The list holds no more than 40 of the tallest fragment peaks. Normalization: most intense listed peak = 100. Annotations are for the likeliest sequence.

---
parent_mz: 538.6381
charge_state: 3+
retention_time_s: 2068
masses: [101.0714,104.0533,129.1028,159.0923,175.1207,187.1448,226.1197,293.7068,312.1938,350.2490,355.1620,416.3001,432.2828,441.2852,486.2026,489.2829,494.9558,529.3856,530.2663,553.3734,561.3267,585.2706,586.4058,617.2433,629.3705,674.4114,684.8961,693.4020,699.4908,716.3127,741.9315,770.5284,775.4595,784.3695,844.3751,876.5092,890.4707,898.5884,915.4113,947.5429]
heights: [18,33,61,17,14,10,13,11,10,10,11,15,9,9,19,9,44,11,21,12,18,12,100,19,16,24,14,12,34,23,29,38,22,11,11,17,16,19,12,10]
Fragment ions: 586.4058 y5; 494.9558 y13 3+; 770.5284 y7; 699.4908 y6; 104.0533 immonium M; 741.9315 y13 2+; 716.3127 b6; 486.2026 b4; 617.2433 b5; 898.5884 y8; 101.0714 immonium Q; 629.3705 y11 2+; 416.3001 y3; 175.1207 y1; 684.8961 y12-NH3 2+; 226.1197 int PQ; 585.2706 int PQEMV; 915.4113 b8; 693.4020 y12 2+; 844.3751 b7; 355.1620 int PQE; 293.7068 y5 2+; 529.3856 y4; 350.2490 y6 2+; 441.2852 y8-NH3 2+
Ranking:
* MPQEMVQALGLIKR 99%
Mods: none; Precursor mass error: +8.1 ppm; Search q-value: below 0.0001; Protein match: Fumarate hydratase class II (fumC, Q72FY3); Position in protein: 42-55; Precursor neutral mass: 1612.892 Da

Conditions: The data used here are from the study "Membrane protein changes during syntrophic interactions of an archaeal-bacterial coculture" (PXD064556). Organisms in this study: Nitratidesulfovibrio vulgaris str. Hildenborough and Methanococcus maripaludis S2. Experimental condition: material: whole cells; medium: CCMA medium, anaerobic, 37 °C; time: stationary phase. The digest was prepared with trypsin. MS/MS on Orbitrap Exploris 480, fragmentation by HCD.